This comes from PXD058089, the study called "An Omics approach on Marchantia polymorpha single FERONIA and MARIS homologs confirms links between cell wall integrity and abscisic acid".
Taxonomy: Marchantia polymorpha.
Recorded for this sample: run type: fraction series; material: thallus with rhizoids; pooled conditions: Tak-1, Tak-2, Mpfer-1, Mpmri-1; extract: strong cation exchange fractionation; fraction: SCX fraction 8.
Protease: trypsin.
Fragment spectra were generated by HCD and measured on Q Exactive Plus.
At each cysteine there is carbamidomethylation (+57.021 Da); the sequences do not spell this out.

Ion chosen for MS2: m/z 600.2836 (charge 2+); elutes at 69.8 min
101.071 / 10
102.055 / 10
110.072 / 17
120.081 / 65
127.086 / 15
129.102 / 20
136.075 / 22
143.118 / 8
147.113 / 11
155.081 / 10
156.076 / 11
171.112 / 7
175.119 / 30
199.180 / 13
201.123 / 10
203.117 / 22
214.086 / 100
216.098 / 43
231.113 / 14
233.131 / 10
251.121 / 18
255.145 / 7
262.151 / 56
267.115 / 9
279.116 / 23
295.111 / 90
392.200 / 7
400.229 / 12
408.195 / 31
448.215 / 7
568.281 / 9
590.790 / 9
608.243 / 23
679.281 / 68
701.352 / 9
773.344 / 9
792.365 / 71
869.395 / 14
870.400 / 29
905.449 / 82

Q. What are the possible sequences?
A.
- FM[+15.9949]IIACADSR (confidence 0.99)

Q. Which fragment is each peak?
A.
mz,ion
120.08,imm(F)
175.12,y1
231.11,b2-CH4SO
262.15,y2
267.12,a2
295.11,b2
408.20,b3
448.22,y4
568.28,precursor-CH4SO++
608.24,y5
679.28,y6
792.37,y7
905.45,y8